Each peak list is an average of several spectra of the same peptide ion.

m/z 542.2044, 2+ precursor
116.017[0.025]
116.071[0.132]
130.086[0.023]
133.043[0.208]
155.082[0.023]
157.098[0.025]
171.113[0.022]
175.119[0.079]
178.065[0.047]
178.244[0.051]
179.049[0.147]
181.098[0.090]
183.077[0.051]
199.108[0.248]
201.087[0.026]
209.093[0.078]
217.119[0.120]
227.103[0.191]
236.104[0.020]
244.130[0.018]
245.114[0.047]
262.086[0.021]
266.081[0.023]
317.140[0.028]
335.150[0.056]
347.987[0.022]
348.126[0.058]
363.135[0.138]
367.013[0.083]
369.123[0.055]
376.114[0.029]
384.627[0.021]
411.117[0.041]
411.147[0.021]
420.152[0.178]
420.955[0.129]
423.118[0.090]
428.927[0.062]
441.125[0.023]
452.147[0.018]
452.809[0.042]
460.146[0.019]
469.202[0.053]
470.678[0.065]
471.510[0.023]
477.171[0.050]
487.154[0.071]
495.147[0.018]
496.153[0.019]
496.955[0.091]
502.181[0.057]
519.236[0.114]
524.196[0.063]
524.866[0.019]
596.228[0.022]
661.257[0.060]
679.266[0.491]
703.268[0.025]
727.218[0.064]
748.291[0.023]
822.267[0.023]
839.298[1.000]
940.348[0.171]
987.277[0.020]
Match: [Acetyl]-TTC[Carbamidomethyl]C[Carbamidomethyl]RPSC[Carbamidomethyl] [99%]
Chemical formula: C39H66N14O16S3
Explained peaks: y6 at 839.298; y5 at 679.266; C(cam) immonium at 133.043; b2-H2O at 227.103; y6^2+ at 420.152; y7 at 940.348; y1 at 179.049; y3 at 363.135; a1 at 116.071; a2 at 217.119; y4 at 519.236; y7^2+ at 470.678; y5-H2O at 661.257; internal C[Carbamidomethyl]C[Carbamidomethyl]R at 477.171; b2 at 245.114; internal C[Carbamidomethyl]R at 317.140; b5-H2O at 703.268; y2 at 266.081; y6-NH3 at 822.267; y6-H2O^2+ at 411.147; internal TC[Carbamidomethyl] at 262.086

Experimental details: Species: Homo sapiens. Fragmentation used: HCD.